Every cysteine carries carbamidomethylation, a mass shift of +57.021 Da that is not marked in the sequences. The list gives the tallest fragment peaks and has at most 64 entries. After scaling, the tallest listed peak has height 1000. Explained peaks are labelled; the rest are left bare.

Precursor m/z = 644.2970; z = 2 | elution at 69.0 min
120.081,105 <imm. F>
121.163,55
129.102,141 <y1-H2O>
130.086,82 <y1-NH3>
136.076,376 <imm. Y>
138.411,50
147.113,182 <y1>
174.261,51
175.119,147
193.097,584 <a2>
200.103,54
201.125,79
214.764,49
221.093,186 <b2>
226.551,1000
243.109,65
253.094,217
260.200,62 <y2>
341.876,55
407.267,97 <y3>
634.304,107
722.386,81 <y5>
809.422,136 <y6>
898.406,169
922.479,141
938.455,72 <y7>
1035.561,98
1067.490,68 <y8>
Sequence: GYEESWEFIK
Estimated confidence: very strong, 99%
Lower-ranked matches: nothing close
PTMs: none
Formula: C61H82N12O19
Precursor mass error: -1.9 ppm
Backbone bonds with an ion: 7 of 9
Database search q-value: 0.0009
Measured neutral mass: 1286.579 Da

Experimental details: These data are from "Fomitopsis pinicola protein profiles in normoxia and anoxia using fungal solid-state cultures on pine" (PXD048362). Species of origin: Fomitopsis pinicola. The enzyme used for digestion was trypsin. Spectra were acquired on Orbitrap Exploris 480.